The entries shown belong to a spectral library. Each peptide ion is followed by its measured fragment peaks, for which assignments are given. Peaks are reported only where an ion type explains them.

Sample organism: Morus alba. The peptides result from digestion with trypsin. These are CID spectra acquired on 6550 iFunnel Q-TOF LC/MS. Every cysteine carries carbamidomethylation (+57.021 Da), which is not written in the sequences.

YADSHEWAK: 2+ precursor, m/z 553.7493
(110.068 9) "H immonium"; (130.087 19) "y1-NH3"
(136.075 100) "Y immonium"; (147.114 19) "y1"
(207.110 68) "a2"; (218.148 13) "y2"
(235.111 27) "b2"; (340.122 18) "DSH internal"
(350.133 33) "b3"; (379.179 21) "y6++"
(404.228 5) "y3"; (419.150 6) "b4-H2O"
(436.691 25) "y7++"; (472.220 37) "y8++"
(515.254 11) "y4-H2O"; (533.279 4) "y4"
(544.747 22) "p-H2O++"; (545.224 21) "p-NH3++"
(574.213 9) "b5"; (652.305 5) "y5-H2O"
(703.266 24) "b6"; (740.341 5) "y6-NH3"
(757.356 13) "y6"; (854.373 3) "y7-H2O"
(872.379 39) "y7"; (925.417 3) "y8-H2O"
(943.415 15) "y8"; (960.379 5) "b8"
Confidence: 99%

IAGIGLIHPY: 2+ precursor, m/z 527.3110
(70.065 19) "P immonium"; (86.096 100) "L/I immonium"
(110.070 21) "H immonium"; (157.130 50) "a2"
(185.126 16) "b2"; (242.150 28) "b3"
(279.132 6) "y2"; (327.238 22) "a4"
(355.230 7) "b4"; (421.251 12) "GLIH internal"
(518.310 5) "p-H2O++"; (525.340 9) "b6"
(529.274 5) "y4"; (699.380 29) "y6"
(775.466 10) "b8"; (869.472 30) "y8"
(940.523 10) "y9"
Confidence: 98%